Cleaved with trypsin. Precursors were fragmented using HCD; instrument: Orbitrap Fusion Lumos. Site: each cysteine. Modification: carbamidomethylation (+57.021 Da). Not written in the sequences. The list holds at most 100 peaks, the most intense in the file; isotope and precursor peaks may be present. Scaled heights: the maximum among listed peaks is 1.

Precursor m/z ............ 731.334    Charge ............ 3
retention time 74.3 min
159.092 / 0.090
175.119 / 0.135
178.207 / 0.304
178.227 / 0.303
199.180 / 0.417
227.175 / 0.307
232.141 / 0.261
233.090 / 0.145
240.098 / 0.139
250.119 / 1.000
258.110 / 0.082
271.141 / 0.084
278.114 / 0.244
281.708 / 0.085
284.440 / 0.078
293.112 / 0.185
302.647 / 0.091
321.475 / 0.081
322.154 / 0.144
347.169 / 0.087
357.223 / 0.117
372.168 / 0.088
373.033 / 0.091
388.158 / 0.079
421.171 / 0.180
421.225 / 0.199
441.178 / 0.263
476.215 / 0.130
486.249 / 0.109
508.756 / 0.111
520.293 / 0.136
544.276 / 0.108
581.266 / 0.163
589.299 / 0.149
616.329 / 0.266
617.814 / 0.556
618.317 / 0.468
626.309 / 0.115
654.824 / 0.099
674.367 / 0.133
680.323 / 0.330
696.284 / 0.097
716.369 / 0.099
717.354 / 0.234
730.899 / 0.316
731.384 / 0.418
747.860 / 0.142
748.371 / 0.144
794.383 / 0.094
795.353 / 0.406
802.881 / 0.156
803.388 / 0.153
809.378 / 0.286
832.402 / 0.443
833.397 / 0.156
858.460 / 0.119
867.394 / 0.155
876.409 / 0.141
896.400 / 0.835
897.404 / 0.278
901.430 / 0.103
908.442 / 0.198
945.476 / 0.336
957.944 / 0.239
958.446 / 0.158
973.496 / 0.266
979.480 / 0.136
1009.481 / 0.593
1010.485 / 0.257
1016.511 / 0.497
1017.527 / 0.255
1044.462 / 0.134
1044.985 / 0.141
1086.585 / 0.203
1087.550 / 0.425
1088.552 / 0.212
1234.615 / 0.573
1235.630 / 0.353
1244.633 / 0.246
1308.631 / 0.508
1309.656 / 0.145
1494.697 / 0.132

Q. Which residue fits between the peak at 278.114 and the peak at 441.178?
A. The step is 163.064; tyrosine (Y) has residue mass 163.063 and matches it.

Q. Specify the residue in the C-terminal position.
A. Arginine, i.e. R.

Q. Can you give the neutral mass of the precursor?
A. The calculation (m/z − 1.00728) × 3 returns 2190.980 Da.

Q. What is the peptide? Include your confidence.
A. NYYEQWGK(gg)LTDCVVM(ox)R - 99%

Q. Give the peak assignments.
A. immonium W = 159.092, y1 = 175.119, int EQ-H2O = 240.098, a2 = 250.119, int EQ = 258.110, b2 = 278.114, int YE = 293.112, y2 = 322.154, y3-CH4SO = 357.223, int QWG = 372.168, int YEQ = 421.171, y3 = 421.225, b3 = 441.178, int WGK(gg) = 486.249, y4 = 520.293, y9^2 = 626.309, y10^2 = 654.824, y5 = 680.323, y11^2 = 747.860, y6 = 795.353, y12-H2O^2 = 802.881, y12-H2O^2+i = 803.388, y7-CH4SO = 832.402, y13-H2O^2 = 867.394, y13^2 = 876.409, y7 = 896.400, y7+i = 897.404, y14^2 = 957.944, y14^2+i = 958.446, y8 = 1009.481, y8+i = 1010.485, y9-NH3 = 1234.615, y10 = 1308.631, y11 = 1494.697

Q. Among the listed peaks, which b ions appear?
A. b2 and b3.

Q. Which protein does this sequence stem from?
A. Heterogeneous nuclear ribonucleoproteins A2/B1 (HNRNPA2B1, P22626), residues 39 to 54.

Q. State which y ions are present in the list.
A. y1, y2, y3, y4, y5, y6, y7, y8, y9, y10, y11, y13 and y14.